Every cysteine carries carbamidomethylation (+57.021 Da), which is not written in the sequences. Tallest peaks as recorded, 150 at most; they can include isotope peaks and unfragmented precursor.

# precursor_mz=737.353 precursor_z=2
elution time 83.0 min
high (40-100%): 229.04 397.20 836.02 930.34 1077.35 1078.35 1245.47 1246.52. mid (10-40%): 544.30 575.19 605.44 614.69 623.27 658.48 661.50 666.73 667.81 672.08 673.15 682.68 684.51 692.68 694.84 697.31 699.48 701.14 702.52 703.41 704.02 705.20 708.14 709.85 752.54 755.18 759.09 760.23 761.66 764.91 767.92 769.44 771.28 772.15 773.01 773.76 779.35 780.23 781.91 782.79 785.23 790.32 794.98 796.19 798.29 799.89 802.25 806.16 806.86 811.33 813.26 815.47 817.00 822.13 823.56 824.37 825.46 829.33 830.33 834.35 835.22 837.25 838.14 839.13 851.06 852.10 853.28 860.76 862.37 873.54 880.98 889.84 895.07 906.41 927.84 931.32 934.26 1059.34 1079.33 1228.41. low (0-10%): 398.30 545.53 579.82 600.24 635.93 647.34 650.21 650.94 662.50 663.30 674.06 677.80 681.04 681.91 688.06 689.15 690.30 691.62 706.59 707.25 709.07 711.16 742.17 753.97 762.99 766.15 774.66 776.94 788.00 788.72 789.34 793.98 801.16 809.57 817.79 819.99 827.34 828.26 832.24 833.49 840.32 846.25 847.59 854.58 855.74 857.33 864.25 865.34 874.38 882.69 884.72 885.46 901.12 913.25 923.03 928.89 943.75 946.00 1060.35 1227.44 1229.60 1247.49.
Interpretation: DEQRENGTFPAPI
Conf.: almost certain
Alternative assignments: n/a
Mods: none; Molecular formula: C63H96N18O23; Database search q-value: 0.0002; Species: Schizosaccharomyces pombe
Labelled peaks: 229.04 y2, 397.20 y4, 398.30 y4 M+1, 544.30 y5, 811.33 b7-H2O, 829.33 b7, 930.34 b8, 931.32 b8 M+1, 1077.35 b9, 1078.35 b9 M+1, 1245.47 b11, 1246.52 b11 M+1

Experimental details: The sample analysed here came from Schizosaccharomyces pombe OY26. Sample conditions: strain: oy26; material: whole cell lysate; extract: in-gel digest with AspN. Digest: Asp-N. Peptides were fragmented with CID and the spectra were recorded on LTQ Orbitrap Elite. Expect fragment mass errors of up to 0.5 m/z.